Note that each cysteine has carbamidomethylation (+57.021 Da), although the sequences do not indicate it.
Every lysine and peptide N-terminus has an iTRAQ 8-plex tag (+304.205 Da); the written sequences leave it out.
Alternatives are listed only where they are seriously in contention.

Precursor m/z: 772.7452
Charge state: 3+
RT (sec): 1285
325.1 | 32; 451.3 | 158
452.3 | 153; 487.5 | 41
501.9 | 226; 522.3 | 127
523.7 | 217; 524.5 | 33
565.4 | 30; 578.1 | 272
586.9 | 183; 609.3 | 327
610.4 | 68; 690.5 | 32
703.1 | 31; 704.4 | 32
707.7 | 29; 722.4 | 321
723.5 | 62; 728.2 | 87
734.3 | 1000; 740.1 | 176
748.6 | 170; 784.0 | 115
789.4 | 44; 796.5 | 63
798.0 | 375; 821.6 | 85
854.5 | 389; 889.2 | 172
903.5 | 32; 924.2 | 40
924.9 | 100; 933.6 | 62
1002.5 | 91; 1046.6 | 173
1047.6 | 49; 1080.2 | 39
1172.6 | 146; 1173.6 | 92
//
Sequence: NFHAEVST[Phospho]PQVLSAK
Confidence: 0.90
Other possibilities: NFHAEVS[Phospho]TPQVLSAK - 0.05
Cleavages seen: 8 of 14
Protein: Homocitrate synthase, cytosolic isozyme (LYS20, P48570)
Species: Saccharomyces cerevisiae
Measured neutral mass: 2315.214 Da
Order taken from the database: N1-E5, S7-T8, P9-Q10
Identified fragments (first sequence): y1 (451.3) | b6++ (501.9) | y2 (522.3) | y7++ (523.7) | y8-H3PO4++ (565.4) | b8-H3PO4++ (586.9) | y3 (609.3) | y3 iso1 (610.4) | y4-H2O (704.4) | y4 (722.4) | y4 iso1 (723.5) | precursor-H3PO4+++ (740.1) | b10++ (748.6) | b11++ (798.0) | y5 (821.6) | b12++ (854.5) | b13-H2O++ (889.2) | b5 (903.5) | b14-NH3++ or b14-H2O++ (924.9) | b14++ (933.6) | b6 (1002.5) | y7 (1046.6) | y7 iso1 (1047.6) | b8-H3PO4 (1172.6) | b8-H3PO4 iso1 (1173.6)

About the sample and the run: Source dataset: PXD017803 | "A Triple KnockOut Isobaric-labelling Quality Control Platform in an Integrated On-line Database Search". The material is from Saccharomyces cerevisiae. The study presents a quality control platform for isobaric-tag (TMTpro) quantification built on a Triple Knock-Out yeast digest standard, in which knockout channels reveal ratio compression from ion interference. Labelled standard digests are acquired with different acquisition methods to compare interference and instrument performance. Cleavage enzyme: trypsin. How were the ions fragmented? By CID. MS2 resolution: low (0.5 m/z tolerance).